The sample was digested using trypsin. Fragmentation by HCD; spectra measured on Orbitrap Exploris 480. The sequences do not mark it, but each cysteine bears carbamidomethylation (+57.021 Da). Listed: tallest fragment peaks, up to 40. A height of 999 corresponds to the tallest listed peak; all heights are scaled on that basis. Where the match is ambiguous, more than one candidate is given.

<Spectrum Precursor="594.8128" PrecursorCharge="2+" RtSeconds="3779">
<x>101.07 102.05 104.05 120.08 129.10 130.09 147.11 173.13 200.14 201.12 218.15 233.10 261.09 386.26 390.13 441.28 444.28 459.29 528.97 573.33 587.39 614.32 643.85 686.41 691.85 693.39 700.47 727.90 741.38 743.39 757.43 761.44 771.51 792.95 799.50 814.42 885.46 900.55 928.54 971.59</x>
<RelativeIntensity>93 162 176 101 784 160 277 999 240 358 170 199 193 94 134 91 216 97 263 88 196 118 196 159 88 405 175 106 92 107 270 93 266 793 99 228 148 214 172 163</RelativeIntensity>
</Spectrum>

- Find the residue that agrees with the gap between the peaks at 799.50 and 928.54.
  The gap amounts to 129.04; the matching residue is glutamate (E) at residue mass 129.04.

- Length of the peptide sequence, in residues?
  The peptide is 10 residues long.

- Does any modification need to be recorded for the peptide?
  No modifications to list.

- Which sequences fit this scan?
  1. MEEIIEPISK | secure

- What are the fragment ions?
  y1 147.11 | y4 444.28 | y5 573.33 | y6 686.41 | y7 799.50 | y8 928.54 | b2 261.09 | b3 390.13 | y1-H2O 129.10 | y1-NH3 130.09 | a2 233.10 | imm(E) 102.05 | imm(M) 104.05
Likely also present: TVAKVDEAAEALKQIAK (3+, m/z 595.67): b2 201.12 | y2 218.15 | y4 459.29 | y5 587.39 | y6 700.47 | b7 743.39 | y7 771.51 | y8 900.55 | y9 971.59